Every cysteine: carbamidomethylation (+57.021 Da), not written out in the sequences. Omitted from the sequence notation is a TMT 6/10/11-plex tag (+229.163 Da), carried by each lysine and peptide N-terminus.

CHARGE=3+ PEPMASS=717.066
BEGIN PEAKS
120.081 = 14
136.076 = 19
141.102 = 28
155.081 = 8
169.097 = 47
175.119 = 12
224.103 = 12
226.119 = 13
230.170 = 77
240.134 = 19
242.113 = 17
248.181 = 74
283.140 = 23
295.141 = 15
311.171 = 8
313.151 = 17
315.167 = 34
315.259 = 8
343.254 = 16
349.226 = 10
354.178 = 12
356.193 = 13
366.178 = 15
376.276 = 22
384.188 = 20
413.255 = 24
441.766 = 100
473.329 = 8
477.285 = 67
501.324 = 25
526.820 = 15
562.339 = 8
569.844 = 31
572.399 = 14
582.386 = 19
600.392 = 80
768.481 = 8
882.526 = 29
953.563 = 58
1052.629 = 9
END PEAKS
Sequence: LASVPAGGAVAVSAAPGSAAPAAG
Posterior probability: 90%
Bond coverage: 8 of 23
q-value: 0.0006
Protein match: Large ribosomal subunit protein P2 (RPLP2, P05387)
Location: 62-85
Species: Homo sapiens
Order not shown by the fragments: A2-S3, P5-A6, A11-A20, P21-G24
Peak annotations:
BEGIN PEAKS
120.081 = 14 <none>
136.076 = 19 <none>
141.102 = 28 <none>
155.081 = 8 <none>
169.097 = 47 <none>
175.119 = 12 <none>
224.103 = 12 <PGS-H2O internal>
226.119 = 13 <PAG internal>
230.170 = 77 <cleaved tag>
240.134 = 19 <AAP internal>
242.113 = 17 <PGS internal>
248.181 = 74 <none>
283.140 = 23 <PAGG internal>
295.141 = 15 <none>
311.171 = 8 <AAPA internal>
313.151 = 17 <APGS internal>
315.167 = 34 <y4>
315.259 = 8 <a1>
343.254 = 16 <b1>
349.226 = 10 <none>
354.178 = 12 <PAGGA internal>
356.193 = 13 <none>
366.178 = 15 <none>
376.276 = 22 <none>
384.188 = 20 <PGSAA internal>
413.255 = 24 <none>
441.766 = 100 <none>
473.329 = 8 <a3>
477.285 = 67 <none>
501.324 = 25 <b3>
526.820 = 15 <none>
562.339 = 8 <none>
569.844 = 31 <none>
572.399 = 14 <a4>
582.386 = 19 <b4-H2O>
600.392 = 80 <b4>
768.481 = 8 <b6>
882.526 = 29 <b8>
953.563 = 58 <b9>
1052.629 = 9 <b10>
END PEAKS

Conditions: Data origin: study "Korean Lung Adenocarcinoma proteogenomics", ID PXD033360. Biological source: Homo sapiens. Recorded for this sample: material: lung tissue; clinical group: never-smoker lung adenocarcinoma without EGFR or ALK alteration; extract: tryptic peptides, high-pH reversed-phase fraction, global proteome; fraction: 3. The peptides result from digestion with trypsin. How were the spectra acquired? On Q Exactive, using HCD.